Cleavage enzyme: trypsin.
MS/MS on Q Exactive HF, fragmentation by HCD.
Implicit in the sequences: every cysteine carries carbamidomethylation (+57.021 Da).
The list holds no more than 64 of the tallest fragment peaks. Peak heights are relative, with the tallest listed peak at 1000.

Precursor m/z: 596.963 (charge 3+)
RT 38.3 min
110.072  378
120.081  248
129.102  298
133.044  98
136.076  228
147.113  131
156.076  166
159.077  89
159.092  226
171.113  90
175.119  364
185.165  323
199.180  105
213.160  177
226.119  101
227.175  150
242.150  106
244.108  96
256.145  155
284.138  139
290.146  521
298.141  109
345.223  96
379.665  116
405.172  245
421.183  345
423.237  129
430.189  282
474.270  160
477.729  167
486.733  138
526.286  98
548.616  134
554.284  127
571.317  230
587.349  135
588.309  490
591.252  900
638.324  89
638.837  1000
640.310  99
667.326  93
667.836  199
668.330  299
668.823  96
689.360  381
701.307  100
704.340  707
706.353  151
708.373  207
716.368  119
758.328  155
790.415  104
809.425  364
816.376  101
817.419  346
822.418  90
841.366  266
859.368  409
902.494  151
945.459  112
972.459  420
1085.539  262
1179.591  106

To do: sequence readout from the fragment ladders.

For precursor m/z 596.963 and charge 3+: neutral mass 1787.867 Da.

y series, reading in from the C-terminus, initial value water plus a proton (19.018):
y1 175.119: +156.101 = R
y2 290.146: +115.027 = D
y3 405.172: +115.026 = a mass that would fit D
y4 591.252: +186.080 = W
y5 704.340: +113.088 = L/I
y6 817.419: +113.079 = L/I
The last y ion falls 971.46 short of MH+, which corresponds to a stretch that the mass alone does not identify

b fragments, read from the N-terminus, starting with one proton (1.007):
b ion 701.307: +700.300 = a stretch that the mass alone does not identify
b ion 758.328: +57.021 = G
b ion 859.368: +101.040 = T
b ion 972.459: +113.091 = L/I
b ion 1085.539: +113.080 = L/I

These steps get as far as [700.300]GTLLLW[115.026]DR, leaving the gaps open. Each L may be isoleucine.

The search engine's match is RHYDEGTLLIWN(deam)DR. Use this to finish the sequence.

RHYDE weighs 700.293, for the gap of 700.300.
N(deam) weighs 115.027, for the gap of 115.026.
Whole peptide: calculated 1787.859 Da, measured 1787.867.

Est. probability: 99%
Peaks accounted for:
110.072 immonium H
136.076 immonium Y
159.077 GT internal
159.092 immonium W
175.119 y1
199.180 LL-CO internal
227.175 LL internal
290.146 y2
379.665 b6(2+)
405.172 y3
421.183 b7-H2O(2+)
430.189 b7(2+)
477.729 b8-H2O(2+)
486.733 b8(2+)
591.252 y4
701.307 b5
704.340 y5
758.328 b6
817.419 y6
841.366 b7-H2O
859.368 b7
972.459 b8
1085.539 b9